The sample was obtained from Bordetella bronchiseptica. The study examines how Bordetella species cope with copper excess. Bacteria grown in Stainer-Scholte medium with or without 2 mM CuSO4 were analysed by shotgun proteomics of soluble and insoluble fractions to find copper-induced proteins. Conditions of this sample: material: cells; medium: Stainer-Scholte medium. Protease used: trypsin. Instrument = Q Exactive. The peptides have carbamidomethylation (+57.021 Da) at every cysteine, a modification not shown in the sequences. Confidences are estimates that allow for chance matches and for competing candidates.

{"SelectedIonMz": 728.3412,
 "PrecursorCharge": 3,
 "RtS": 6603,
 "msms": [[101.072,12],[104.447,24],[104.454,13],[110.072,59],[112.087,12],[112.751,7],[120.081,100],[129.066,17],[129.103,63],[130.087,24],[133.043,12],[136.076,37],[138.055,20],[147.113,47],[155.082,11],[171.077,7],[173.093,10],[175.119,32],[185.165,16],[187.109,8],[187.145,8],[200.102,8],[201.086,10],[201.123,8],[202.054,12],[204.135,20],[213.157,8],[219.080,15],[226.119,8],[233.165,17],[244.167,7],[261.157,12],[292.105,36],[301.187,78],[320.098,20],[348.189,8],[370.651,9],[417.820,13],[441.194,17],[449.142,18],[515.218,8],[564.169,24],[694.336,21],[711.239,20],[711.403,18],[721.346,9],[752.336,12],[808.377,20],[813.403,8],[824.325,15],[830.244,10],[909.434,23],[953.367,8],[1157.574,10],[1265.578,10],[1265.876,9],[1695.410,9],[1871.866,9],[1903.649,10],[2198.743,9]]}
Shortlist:
#1 IFHADHCFFVTNGTSTSNK, probable
Elemental formula: C96H139N27O30S
Protein's organism: Bordetella bronchiseptica
Precursor neutral mass: 2182.002 Da
Peak assignments:
- 110.072: imm(H)
- 120.081: imm(F)
- 129.103: y1-H2O
- 130.087: y1-NH3
- 133.043: imm(C(cam))
- 147.113: y1
- 233.165: a2
- 261.157: b2
- 348.189: y3
- 441.194: b7 2+
- 694.336: y7
- 721.346: b6
- 808.377: y8
- 909.434: y9